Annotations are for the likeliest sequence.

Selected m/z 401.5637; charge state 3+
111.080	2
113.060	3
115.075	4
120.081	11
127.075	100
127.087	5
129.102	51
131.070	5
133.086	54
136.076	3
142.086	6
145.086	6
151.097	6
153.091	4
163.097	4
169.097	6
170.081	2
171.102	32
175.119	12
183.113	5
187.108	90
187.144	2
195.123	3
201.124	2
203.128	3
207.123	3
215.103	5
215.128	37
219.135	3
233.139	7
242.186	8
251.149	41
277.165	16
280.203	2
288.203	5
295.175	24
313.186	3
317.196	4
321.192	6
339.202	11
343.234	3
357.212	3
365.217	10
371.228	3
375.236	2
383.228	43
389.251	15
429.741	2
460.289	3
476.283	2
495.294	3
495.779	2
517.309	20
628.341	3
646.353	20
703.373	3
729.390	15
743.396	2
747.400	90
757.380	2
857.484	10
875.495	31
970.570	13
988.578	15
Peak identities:
- y1, 175.119
- a2, 187.108
- b2, 215.103
- y2, 288.203
- int IKT, 343.234
- y3, 389.251
- y8-NH3++, 429.741
- y4, 460.289
- y5, 517.309
- y6-H2O, 628.341
- y6, 646.353
- y7-H2O, 729.390
- b7, 743.396
- y7, 747.400
- y8-H2O, 857.484
- y8, 875.495
- y9-H2O, 970.570
- y9, 988.578
Suggested sequence: DVIKTEGATLR
Est. probability: 0.99
Other contenders: -
Modifications: none; Monoisotopic mass: 1201.6667 Da; Error: +2.2 ppm; Intensity explained: 39%; From protein: Endoribonuclease LACTB2 (LACTB2, Q53H82); Position in protein: 128-138; Taxon: Homo sapiens; Stretches of unproven order: D1-V2

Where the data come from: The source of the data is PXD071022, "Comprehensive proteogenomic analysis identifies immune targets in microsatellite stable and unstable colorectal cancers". The biological source of the sample is Homo sapiens. Sample details: material: primary tumor tissue (colon); clinical group: colorectal adenocarcinoma; extract: HLA class I peptides (W6/32 immunoprecipitation). The peptides were analyzed without enzymatic digestion. The spectra were recorded on Orbitrap Ascend.